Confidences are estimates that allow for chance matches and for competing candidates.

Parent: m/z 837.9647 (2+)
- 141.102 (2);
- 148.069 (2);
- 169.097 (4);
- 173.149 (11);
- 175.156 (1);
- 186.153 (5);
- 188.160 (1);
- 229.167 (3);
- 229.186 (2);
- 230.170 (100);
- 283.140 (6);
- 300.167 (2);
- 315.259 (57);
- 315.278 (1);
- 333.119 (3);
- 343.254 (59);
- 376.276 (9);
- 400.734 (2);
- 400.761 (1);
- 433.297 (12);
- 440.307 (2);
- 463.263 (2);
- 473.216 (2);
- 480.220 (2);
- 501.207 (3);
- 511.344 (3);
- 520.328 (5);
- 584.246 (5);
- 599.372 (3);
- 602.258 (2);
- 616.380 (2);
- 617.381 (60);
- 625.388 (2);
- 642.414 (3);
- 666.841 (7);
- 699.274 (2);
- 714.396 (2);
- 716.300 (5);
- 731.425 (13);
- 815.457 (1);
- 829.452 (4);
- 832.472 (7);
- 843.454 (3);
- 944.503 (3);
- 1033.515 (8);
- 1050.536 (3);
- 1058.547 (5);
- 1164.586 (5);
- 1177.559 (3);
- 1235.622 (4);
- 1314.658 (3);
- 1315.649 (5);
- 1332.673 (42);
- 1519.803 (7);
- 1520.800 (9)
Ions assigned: y1 +K[TMT6plex] 376.276, y2 +G 433.297, y3 +S 520.328, y4 +P 617.381, y5 +N 731.425, y6 +T 832.472, y7 +W[Dioxidation] 1050.536, y8 +N 1164.586, y9 +A 1235.622, y10 +P 1332.673, y10++ 666.841, b1 +[TMT6plex]-I 343.254, b2 +P 440.307, b3 +A 511.344, b4 +N 625.388, b5 +W[Dioxidation] 843.454, b6 +T 944.503, b7 +N 1058.547, y4-H2O 599.372, y5-NH3 714.396, y7-NH3 1033.515, y10-H2O 1314.658, y10-NH3 1315.649, a1 315.259, a5 815.457, precursor-NH3++ 829.452, PA-CO internal 141.102, PA internal 169.097, PAN internal 283.140, NW[Dioxidation] internal 333.119, PANW[Dioxidation] internal 501.207, PANW[Dioxidation]T internal 602.258, PANW[Dioxidation]TN internal 716.300, cleaved tag 230.170
Proposed peptides:
- [TMT6plex]-IPANW[Dioxidation]TNPSGK[TMT6plex], 0.90
Modifications: a TMT 6/10/11-plex tag on the N-terminus, dioxidation on W5 and a TMT 6/10/11-plex tag on K11
Elemental formula: C69[13C]8H121N17[15N]2O22
Monoisotopic mass: 1673.9143 Da
Mass error: +0.3 ppm
Cleavages seen: 10 of 10
Protein: Tripeptidyl-peptidase 2 (Tpp2, Q64560)
Taxon: Rattus norvegicus
Observed mass: 1673.915 Da

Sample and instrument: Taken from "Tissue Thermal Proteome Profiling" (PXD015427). organism=Rattus norvegicus. The protein sample was treated with trypsin for digestion. Fragment spectra were generated by HCD and measured on Q Exactive.